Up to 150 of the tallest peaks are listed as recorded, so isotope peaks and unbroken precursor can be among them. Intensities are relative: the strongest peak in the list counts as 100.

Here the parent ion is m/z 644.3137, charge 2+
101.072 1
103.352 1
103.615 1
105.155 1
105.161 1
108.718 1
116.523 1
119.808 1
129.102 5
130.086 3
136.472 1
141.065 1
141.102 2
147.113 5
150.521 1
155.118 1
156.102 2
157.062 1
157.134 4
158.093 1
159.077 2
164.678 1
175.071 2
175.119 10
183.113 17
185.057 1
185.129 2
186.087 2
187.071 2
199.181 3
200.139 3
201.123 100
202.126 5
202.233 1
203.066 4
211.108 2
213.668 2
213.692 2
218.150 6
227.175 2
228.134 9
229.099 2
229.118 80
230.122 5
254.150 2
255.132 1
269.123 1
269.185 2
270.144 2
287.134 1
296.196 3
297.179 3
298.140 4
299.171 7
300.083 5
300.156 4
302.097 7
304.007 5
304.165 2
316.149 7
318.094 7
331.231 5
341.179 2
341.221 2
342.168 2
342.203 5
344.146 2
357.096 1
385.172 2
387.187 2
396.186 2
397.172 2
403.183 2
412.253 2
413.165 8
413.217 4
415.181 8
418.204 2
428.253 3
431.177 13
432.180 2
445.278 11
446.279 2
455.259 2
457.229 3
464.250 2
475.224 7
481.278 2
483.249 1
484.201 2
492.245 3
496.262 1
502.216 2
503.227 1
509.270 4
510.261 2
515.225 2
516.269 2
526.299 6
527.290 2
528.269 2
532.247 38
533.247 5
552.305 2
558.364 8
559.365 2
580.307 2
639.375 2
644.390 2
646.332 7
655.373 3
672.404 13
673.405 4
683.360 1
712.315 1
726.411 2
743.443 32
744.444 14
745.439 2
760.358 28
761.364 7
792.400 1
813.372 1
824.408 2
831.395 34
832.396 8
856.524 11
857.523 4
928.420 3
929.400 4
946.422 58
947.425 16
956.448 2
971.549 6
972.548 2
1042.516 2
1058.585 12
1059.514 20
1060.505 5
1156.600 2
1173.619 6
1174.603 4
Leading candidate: DLLDADLGGNER (very strong)
Formula: C52H86N16O22; Bonds covered: 9 of 11; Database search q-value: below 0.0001; Protein match: Acetate kinase (ackA, A0AAI8MPH9); Position in protein: 286-297; Species: Helicobacter cinaedi
Labelled peaks: a2 201.12; b2 229.12; y9 946.42; y5 532.25; y8 831.40; y7 760.36; y10 1059.51; y9 isotope 947.43; y1 175.12; internal-LGG 228.13; y8 isotope 832.40; internal-LDAD 415.18; y7 isotope 761.36; internal-DAD 302.10; y4 475.22; y5 isotope 533.25; a2 isotope 202.13; b2 isotope 230.12; b3 342.20; internal-LDA 300.16; y9-NH3 929.40; internal-LL-CO 199.18; b4 457.23; y9-H2O 928.42; y5-NH3 515.23; b5 528.27; b5-H2O 510.26; internal-DA-CO 159.08; y2 304.17; y3 418.20; internal-LL 227.18; b2-H2O 211.11; internal-DA 187.07; y1-NH3 158.09; y2-NH3 287.13
Further peaks fit a co-eluting peptide: LDSDIANLNLAK (2+, m/z 643.85): y1 147.11; y2 218.15; b3 316.15; y3 331.23; b4 431.18; y4 445.28; y5 558.36; y6 672.40; y7 743.44; y8 856.52; y9 971.55; y10 1058.59; y11 1173.62

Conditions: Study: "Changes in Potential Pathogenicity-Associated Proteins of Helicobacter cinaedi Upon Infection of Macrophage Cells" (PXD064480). The sample was prepared from Helicobacter cinaedi CCUG 18818 = ATCC BAA-847. Experimental condition: strain: ATCC BAA-847. Enzymatic digestion was performed using trypsin. The data come from Q Exactive HF.